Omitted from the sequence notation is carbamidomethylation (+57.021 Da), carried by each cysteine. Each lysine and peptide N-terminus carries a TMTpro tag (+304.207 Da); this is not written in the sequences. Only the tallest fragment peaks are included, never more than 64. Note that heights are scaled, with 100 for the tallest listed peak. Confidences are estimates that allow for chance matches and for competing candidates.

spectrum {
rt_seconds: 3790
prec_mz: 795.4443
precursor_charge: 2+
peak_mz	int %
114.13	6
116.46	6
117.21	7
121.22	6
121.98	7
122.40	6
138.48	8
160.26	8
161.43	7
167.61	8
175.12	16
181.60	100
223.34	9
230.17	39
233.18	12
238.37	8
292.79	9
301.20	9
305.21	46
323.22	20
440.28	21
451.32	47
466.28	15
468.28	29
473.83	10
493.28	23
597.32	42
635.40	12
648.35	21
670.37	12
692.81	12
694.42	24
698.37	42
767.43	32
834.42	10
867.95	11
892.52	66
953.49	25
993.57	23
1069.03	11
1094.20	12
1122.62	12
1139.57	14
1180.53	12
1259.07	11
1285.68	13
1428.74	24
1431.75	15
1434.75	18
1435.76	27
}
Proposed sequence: YETPTGWK (firm)
Molecular formula: C62[13C]14H114N12[15N]4O20
Error: -0.4 ppm
Cleavages seen: 6 of 7
Protein match: Phosphoglucomutase-1 (Pgm1, Q9D0F9)
Measured neutral mass: 1588.874 Da
Cleavage: one end was not made by the enzyme
Stretches of unproven order: P4-T5
Interpreted peaks:
ion	m/z
whole tag	305.21
a1	440.28
y1	451.32
b1	468.28
b2	597.32
a3	670.37
y3	694.42
b3	698.37
y5	892.52
b6	953.49
y6	993.57
y7	1122.62
b7	1139.57

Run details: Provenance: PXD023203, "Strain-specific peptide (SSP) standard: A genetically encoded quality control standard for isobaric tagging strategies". Derived from Mus musculus. Sample conditions: material: liver; mixed channels: liver from 8 mouse strains (129S1/SvImJ, A/J, C57BL/6J, CAST/EiJ, NOD/ShiLtJ, NZO/HlLtJ, PWK/PhJ, WSB/EiJ). The protease here was trypsin. The instrument was Orbitrap Eclipse, and the fragmentation method was HCD.